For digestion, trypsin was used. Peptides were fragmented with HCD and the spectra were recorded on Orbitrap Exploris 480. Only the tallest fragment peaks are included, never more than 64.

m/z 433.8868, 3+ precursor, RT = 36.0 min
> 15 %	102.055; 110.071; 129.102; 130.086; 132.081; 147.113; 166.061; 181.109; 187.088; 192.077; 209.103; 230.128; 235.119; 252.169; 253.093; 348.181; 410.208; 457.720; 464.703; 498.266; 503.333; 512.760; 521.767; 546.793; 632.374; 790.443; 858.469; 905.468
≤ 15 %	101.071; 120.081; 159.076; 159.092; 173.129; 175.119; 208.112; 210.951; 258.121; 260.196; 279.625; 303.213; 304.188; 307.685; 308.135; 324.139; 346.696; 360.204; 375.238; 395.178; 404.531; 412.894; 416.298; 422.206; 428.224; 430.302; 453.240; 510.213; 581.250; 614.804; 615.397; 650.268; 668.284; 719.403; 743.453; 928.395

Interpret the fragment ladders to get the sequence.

Precursor record: m/z 433.8868 | charge 3+ | neutral mass 1298.639 Da.

For the y series, read from the C-terminus and start from water plus a proton (19.018):
y1 147.113: +128.095 = K
y2 303.213: +156.100 = R
y3 416.298: +113.085 = L/I
y4 503.333: +87.035 = S
y5 632.374: +129.041 = E
y6 719.403: +87.029 = S
y7 790.443: +71.040 = A
y8 905.468: +115.025 = D
From the last y ion to the intact peptide (MH+): 394.18 = unidentified residues

b-ion ladder, read starting at the N-terminus, from a single proton (1.007):
b2 258.121: +257.114 = a gap (could be A + W, or E + Q, in either order)
b3 395.178: +137.057 = H
b4 510.213: +115.035 = D
b5 581.250: +71.037 = A
b6 668.284: +87.034 = S

These singly charged ions give only part of the sequence: [257.114 Da]HDASESLRK. I and L are not distinguished.

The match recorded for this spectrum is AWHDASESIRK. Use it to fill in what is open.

Gap 257.114 -> AW (257.116)
The peptide's calculated mass is 1298.637 Da.

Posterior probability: 99%
Annotation: [(102.055, "Imm-E"), (110.071, "Imm-H"), (129.102, "y1-H2O"), (130.086, "y1-NH3"), (147.113, "y1"), (159.076, "int(AS)"), (159.092, "Imm-W"), (230.128, "a2"), (252.169, "y4++"), (253.093, "int(HD)"), (258.121, "b2"), (303.213, "y2"), (307.685, "y5-H2O++"), (348.181, "y9+++"), (360.204, "y6++"), (395.178, "b3"), (410.208, "y10+++"), (416.298, "y3"), (453.240, "y8++"), (503.333, "y4"), (510.213, "b4"), (512.760, "y9-H2O++"), (521.767, "y9++"), (581.250, "b5"), (614.804, "y10++"), (632.374, "y5"), (650.268, "b6-H2O"), (668.284, "b6"), (719.403, "y6"), (790.443, "y7"), (905.468, "y8")]